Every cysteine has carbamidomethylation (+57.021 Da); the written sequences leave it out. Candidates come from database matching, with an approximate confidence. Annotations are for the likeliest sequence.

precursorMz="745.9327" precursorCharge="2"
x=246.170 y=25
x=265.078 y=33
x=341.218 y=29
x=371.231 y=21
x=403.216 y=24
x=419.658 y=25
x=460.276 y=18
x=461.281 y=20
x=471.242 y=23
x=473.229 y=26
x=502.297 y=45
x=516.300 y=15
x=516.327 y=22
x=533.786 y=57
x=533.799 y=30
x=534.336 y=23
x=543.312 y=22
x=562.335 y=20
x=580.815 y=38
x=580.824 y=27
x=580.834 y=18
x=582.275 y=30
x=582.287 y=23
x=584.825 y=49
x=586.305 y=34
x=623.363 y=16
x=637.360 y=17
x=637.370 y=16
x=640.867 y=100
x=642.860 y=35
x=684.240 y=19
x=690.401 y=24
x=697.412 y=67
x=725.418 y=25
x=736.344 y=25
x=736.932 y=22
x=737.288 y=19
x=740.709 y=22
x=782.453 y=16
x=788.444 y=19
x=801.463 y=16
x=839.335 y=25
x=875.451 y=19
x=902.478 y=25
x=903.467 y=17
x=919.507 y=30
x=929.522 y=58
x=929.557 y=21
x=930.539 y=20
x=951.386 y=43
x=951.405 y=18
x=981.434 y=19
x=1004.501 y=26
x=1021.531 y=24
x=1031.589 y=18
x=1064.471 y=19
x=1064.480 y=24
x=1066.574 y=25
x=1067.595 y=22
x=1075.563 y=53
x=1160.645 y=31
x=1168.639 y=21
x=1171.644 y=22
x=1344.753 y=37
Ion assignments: 403.216 b(7)^2 | 460.276 y(4) | 471.242 internal-DLIE | 516.300 b(9)^2 | 533.799 y(9)^2 | 562.335 b(5) | 580.815 b(10)^2 | 637.360 b(11)^2 | 640.867 y(11)^2 | 690.401 b(6) | 697.412 y(12)^2 | 736.932 p-H2O^2 | 801.463 y(7) | 929.522 y(8) | 1031.589 b(9) | 1066.574 y(9) | 1160.645 b(10) | 1344.753 b(12)
Assignment: PIITHQDLIELAK (very high)
Mods: none
Theoretical neutral mass: 1489.8504 Da
Mass error: +0.3 ppm
Intensity explained: 33%
Bonds covered: 10 of 12
Protein: Chromosome partition protein Smc (NEF87_002546, A0ABY6HUL0)

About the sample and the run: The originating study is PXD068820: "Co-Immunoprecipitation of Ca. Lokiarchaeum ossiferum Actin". The biological source of the sample is Candidatus Lokiarchaeum ossiferum. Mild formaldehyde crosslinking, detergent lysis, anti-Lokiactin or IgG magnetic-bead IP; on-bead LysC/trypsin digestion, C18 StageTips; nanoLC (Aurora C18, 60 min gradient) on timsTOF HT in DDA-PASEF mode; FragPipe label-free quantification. Recorded for this sample: material: formaldehyde-crosslinked cell lysate; treatment: IgG beads (control); extract: immunoprecipitation, on-bead digest. Proteins were proteolysed with trypsin. Spectra from timsTOF HT.